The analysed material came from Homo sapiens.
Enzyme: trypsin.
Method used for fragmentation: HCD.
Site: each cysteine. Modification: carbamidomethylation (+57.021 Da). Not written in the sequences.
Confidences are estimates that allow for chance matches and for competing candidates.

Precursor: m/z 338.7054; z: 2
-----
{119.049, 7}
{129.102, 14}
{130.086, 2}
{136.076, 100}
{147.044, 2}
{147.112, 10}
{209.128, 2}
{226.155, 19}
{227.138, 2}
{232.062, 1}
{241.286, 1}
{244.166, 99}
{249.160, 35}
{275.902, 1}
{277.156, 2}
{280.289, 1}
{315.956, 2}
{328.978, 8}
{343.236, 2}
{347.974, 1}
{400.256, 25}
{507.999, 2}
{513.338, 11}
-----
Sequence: YLGVPK
Confidence: 99%
Could also be: none
Calculated mass: 675.3956 Da; Error: +1.0 ppm; Matched intensity: 92%; Organism: Homo sapiens; Precursor neutral mass: 675.396 Da; Residues whose order the peaks leave open: none
Peak identities:
147.112: y1 +K
244.166: y2 +P
343.236: y3 +V
400.256: y4 +G
513.338: y5 +L
277.156: b2 +YL
129.102: y1-18
130.086: y1-17
226.155: y2-18
227.138: y2-17
249.160: a2
136.076: immonium Y